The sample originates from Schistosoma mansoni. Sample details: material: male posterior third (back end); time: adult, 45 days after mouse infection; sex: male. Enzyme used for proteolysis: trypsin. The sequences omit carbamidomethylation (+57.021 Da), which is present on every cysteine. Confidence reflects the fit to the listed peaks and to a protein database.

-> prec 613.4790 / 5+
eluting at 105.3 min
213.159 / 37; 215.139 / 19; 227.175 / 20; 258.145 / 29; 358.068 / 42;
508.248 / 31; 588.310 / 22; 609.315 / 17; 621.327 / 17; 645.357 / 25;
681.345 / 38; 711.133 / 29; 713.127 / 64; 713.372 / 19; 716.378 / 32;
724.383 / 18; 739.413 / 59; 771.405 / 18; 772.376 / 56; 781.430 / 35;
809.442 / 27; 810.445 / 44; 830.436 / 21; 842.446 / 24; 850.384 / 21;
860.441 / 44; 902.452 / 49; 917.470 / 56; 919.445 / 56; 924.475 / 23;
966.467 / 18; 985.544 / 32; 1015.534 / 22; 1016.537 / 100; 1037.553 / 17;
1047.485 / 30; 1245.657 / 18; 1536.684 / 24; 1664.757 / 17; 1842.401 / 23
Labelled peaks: y(5) (681.345); y(6) (809.442); y(7) (924.475); y(8) (1037.553); y(2)-H2O (258.145); y(14)-H2O++ (771.405)
Suggested sequence: NADM(+15.99)HEDM(+15.99)QETAVHTAAAALDKYEIEK
Conf.: 0.60
Alternatives: other (confidence 0.40)
Measured neutral mass: 3062.359 Da